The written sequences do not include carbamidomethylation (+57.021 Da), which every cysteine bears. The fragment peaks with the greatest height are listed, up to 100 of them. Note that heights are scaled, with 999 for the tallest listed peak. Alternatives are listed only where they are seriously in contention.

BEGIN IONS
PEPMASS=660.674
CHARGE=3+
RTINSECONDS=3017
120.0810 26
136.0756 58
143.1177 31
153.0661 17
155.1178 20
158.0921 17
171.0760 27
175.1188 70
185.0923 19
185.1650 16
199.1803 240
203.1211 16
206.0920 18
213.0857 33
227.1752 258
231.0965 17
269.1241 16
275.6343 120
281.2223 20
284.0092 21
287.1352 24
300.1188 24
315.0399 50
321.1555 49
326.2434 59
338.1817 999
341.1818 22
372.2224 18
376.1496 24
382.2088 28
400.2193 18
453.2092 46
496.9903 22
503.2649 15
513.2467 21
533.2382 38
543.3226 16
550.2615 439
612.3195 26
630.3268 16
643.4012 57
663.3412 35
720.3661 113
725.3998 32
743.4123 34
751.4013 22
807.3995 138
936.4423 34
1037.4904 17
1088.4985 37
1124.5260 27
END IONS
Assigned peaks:
y1 +R: 175.1188
y2 +Y: 338.1817
y3 +D: 453.2092
y4 +P: 550.2615
y4 2+: 275.6343
y5 +I: 663.3412
y6 +G: 720.3661
y7 +S: 807.3995
y8 +E: 936.4423
y9 +T: 1037.4904
y10 +S: 1124.5260
b2 +LL: 227.1752
b3 +V: 326.2434
b8: 743.4123
y1-NH3: 158.0921
y2-NH3: 321.1555
y4-NH3: 533.2382
b8-H2O: 725.3998
a2: 199.1803
int(PD-CO): 185.0923
int(PD): 213.0857
int(TE): 231.0965
int(TGAG): 287.1352
int(PDY): 376.1496
Y immonium: 136.0756
Candidates:
- LLVMTGAGISTESGIPDYR	99%
Formula: C86H142N22O29S
Explained intensity: 83%
Cleavages seen: 13 of 18
Source protein: NAD-dependent protein lipoamidase sirtuin-4, mitochondrial (SIRT4, Q9Y6E7)
Position in protein: 57-75

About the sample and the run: The sample originates from Homo sapiens. The sample was digested using trypsin. The spectra were recorded with HCD fragmentation.